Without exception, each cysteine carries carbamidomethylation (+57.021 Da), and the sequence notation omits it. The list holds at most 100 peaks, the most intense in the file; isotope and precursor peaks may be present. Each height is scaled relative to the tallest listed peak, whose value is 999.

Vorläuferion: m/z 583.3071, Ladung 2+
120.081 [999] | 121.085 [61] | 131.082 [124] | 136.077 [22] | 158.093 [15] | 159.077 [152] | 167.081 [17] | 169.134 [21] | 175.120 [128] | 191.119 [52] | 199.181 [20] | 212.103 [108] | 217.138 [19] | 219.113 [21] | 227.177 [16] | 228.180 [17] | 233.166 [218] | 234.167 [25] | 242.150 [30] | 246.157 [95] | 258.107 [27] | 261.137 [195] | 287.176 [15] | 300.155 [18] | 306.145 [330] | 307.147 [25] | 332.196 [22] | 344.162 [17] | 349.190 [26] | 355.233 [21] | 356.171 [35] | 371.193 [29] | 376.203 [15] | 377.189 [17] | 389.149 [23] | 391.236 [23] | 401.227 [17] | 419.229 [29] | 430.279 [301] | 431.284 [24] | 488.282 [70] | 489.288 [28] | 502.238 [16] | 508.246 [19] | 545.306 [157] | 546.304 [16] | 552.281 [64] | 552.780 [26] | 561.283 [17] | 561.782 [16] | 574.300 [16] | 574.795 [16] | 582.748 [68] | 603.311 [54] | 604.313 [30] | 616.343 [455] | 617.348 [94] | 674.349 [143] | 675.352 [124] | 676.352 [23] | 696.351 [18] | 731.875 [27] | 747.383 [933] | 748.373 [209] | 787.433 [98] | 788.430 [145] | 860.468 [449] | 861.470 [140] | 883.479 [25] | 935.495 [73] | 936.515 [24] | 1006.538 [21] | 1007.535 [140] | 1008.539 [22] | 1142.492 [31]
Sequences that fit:
1. SAFLMADAIAR	99%
Mods: none
Calculated monoisotopic mass: 1164.5961 Da
Precursor mass error: +3.0 ppm
Intensity explained: 69%
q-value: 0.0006
Observed mass: 1164.600 Da
Peak identities: imm. F (120.08), imm. F iso1 (121.09), a2 (131.08), y1-NH3 (158.09), b2 (159.08), y1 (175.12), int(AF-CO) (191.12), int(AF) (219.11), y2 (246.16), int(ADA) (258.11), int(DAI) (300.16), b3 (306.15), b3 iso1 (307.15), int(AFL) (332.20), int(ADAI) (371.19), int(MADA) (389.15), a4 (391.24), b4 (419.23), y4 (430.28), y4 iso1 (431.28), y5 (545.31), y5 iso1 (546.30), parent-H2O++ (574.30), parent-NH3++ (574.80), y6 (616.34), y6 iso1 (617.35), y7 (747.38), y8 (860.47), y8 iso1 (861.47), y9 (1007.54), y9 iso1 (1008.54)

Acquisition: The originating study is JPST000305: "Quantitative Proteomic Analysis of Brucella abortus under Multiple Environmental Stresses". The specimen is from Brucella abortus. Sample details: strain: 104-M; material: cells. Protein cleavage by trypsin. Measurements were performed with Q Exactive as the instrument.